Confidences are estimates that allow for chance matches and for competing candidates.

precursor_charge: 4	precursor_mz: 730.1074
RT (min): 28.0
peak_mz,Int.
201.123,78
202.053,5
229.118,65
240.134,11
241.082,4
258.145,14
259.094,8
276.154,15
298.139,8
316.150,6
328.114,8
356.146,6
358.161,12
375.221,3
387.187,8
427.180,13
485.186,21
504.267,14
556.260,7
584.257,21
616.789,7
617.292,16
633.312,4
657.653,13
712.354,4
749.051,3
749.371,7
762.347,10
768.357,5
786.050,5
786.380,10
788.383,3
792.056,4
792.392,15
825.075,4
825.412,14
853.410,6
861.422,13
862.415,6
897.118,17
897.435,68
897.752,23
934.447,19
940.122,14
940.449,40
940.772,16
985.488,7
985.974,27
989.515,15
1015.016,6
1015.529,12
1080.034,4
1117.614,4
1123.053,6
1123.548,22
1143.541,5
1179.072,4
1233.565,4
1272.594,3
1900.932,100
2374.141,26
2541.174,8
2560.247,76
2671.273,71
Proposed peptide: VEESVESEKPVEAEEEKKVEEVEEK (prob. 99%)
Chemical formula: C123H201N29O52; Theoretical neutral mass: 2916.3975 Da; Precursor error: +1.0 ppm; Bonds covered: 16 of 24; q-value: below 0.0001; Protein match: Uncharacterized protein (SMACR_03978, A0A8S9A0S3); Taxon: Sordaria macrospora; Order not fixed by the main ion series: S7-E8, P10-E12, A13-E16, V22-E23, E24-K25
Assignments: 1900.932 y16, 201.123 a2, 2560.247 y22, 2671.273 y23-H2O, 229.118 b2, 940.449 y24+++ isotope, 2374.141 y20, 897.118 y23+++, 989.515 y8, 276.154 y2, 504.267 y4, 940.122 y24+++, 258.145 y2-H2O, 861.422 y7, 427.180 b4-H2O, 358.161 b3, 762.347 y6, 298.139 int ESV-H2O, 259.094 int EE, 387.187 y3-H2O, 316.150 int ESV, 1015.016 y17++, 1123.053 y19++, 1117.614 y9, 792.056 y20+++, 633.312 y5, 241.082 int EE-H2O, 1179.072 y20-NH3++, 825.075 y21+++, 749.051 y19+++, 788.383 y13++

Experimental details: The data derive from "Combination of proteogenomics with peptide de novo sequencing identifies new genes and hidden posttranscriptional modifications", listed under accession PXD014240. The sample under study is from Sordaria macrospora. Sample conditions: strain: R19027 (wild type); genotype: wild type; genome: PRJNA391581; material: mycelium; time: 7 days; medium: BMM liquid medium; method: trypsin digestion, pH 8. enzyme=trypsin.